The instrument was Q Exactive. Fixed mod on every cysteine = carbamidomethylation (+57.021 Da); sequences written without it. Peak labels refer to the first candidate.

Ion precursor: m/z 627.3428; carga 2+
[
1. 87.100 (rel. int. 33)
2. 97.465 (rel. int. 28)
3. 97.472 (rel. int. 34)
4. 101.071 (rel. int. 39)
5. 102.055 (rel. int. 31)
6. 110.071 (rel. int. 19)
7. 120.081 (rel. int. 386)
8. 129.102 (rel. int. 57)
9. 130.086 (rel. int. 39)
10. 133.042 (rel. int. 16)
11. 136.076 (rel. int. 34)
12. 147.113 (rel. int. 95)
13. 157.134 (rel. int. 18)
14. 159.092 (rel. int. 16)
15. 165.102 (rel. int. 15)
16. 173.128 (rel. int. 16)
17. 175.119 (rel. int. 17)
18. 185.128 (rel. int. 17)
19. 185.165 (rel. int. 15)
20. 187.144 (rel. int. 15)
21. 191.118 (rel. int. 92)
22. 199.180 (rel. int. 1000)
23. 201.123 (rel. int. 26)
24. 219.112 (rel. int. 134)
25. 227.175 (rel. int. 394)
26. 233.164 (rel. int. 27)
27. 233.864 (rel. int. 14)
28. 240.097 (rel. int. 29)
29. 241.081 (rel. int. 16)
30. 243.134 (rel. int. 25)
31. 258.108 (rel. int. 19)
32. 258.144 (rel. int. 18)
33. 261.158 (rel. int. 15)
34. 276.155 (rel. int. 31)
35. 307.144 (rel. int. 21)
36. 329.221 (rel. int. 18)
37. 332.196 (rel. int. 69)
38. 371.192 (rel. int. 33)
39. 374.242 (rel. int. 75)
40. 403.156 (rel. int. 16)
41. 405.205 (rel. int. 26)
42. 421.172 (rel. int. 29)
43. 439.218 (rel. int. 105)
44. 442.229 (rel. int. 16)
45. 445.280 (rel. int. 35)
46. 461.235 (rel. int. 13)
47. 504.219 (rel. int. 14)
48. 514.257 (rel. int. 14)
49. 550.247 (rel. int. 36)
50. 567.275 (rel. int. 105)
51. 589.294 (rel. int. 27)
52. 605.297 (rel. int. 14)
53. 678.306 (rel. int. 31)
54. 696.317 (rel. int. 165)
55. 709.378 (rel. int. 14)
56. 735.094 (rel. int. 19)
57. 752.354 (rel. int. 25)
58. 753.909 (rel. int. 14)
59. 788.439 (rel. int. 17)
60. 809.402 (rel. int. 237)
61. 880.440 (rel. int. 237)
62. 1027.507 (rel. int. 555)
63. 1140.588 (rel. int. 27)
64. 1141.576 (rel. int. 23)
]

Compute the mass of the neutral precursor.
From (m/z − 1.00728) × 2 we get 1252.671 Da.

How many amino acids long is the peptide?
Residues: 10.

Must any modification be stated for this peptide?
Yes, oxidation on M3.

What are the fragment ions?
y_1 +K 147.11, y_2 +C 307.14, y_8 1027.51, y_8^2 514.26, y_9 +L 1140.59, b_2 +IL 227.18, y_1-H2O 129.10, y_1-NH3 130.09, a_2 199.18, int(AL-CO) 157.13, int(AL) 185.13, int(LF-CO) 233.16, int(LF) 261.16, int(ALF) 332.20, int(FNKC) 550.25, immonium F 120.08, immonium C(cam) 133.04, y_9+i 1141.58

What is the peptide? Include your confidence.
ILM(ox)ALFNKCK (high)

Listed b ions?
b2.

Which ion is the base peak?
You are looking at a_2 at m/z 199.180, which corresponds to the first 2 residues (IL), charge 1+, minus CO.

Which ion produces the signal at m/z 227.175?
m/z 227.175 is b_2: the first 2 residues (IL), charge 1+.